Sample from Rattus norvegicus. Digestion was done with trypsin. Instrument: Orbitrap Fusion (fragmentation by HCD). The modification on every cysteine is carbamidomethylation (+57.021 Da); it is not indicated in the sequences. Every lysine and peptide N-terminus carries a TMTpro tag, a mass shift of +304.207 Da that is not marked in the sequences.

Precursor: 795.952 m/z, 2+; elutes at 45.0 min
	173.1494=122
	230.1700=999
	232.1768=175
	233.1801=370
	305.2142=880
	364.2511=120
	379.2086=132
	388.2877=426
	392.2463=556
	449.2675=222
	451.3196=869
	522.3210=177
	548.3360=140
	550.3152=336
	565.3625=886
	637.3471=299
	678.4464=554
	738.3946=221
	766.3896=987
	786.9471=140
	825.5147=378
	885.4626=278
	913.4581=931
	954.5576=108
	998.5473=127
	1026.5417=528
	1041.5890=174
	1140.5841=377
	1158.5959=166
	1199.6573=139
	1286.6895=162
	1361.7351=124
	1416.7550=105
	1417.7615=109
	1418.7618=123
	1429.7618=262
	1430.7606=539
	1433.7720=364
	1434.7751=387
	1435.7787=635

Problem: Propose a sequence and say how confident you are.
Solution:
* SGTSEFLNK, 0.99

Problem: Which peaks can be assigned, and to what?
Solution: 305.2142: cleaved tag, 364.2511: a1, 392.2463: b1, 449.2675: b2, 451.3196: y1, 522.3210: a3, 548.3360: y2-NH3, 550.3152: b3, 565.3625: y2, 637.3471: b4, 678.4464: y3, 738.3946: a5, 766.3896: b5, 786.9471: p-H2O^2, 825.5147: y4, 885.4626: a6, 913.4581: b6, 954.5576: y5, 998.5473: a7, 1026.5417: b7, 1041.5890: y6, 1140.5841: b8, 1199.6573: y8